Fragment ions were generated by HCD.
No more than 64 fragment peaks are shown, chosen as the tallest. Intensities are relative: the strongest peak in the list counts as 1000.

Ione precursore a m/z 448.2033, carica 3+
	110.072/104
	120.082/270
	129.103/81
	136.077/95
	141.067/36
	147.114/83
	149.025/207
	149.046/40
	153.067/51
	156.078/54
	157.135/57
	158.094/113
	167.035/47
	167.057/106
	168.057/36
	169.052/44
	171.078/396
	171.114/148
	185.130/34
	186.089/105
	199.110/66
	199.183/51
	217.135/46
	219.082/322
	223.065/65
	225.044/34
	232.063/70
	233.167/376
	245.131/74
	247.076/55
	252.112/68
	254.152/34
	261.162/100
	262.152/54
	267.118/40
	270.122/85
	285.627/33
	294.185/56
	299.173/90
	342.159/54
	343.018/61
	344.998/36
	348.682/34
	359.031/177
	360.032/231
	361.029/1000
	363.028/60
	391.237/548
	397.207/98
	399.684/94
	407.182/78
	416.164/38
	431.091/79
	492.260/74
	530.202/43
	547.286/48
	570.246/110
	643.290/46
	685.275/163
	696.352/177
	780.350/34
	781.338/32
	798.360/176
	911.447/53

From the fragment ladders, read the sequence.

The precursor has m/z 448.2033 and charge 3+, which gives a neutral mass of 1341.588 Da.

Stepping through the y ions from the C-terminus, beginning from water plus a proton (19.018):
y1 156.078: +137.060 = H
y2 270.122: +114.044 = N
y3 407.182: +137.060 = H
y4 570.246: +163.064 = Y
y5 685.275: +115.029 = D
y6 798.360: +113.085 = L/I
y7 911.447: +113.087 = L/I
How far from the last y ion to MH+? 431.15 = a gap, left open

From these steps alone: <gap 431.15>LLDYHNH. Leu and Ile weigh the same, so both are written L.

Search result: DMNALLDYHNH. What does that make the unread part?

Gap 431.15 -> DMNA (431.147)
Total: 1341.577 Da calculated, 1341.588 Da from the precursor.

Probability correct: 99%
Marked peaks: 219.08 is a(2), 798.36 is y(6), 685.28 is y(5), 570.25 is y(4), 110.07 is H immonium, 136.08 is Y immonium, 399.68 is y(6)^2+, 299.17 is internal NAL, 270.12 is y(2), 407.18 is y(3), 252.11 is y(2)-H2O, 247.08 is b(2), 156.08 is y(1), 911.45 is y(7), 530.20 is internal DYHN, 780.35 is y(6)-H2O, 285.63 is y(4)^2+, 781.34 is y(6)-NH3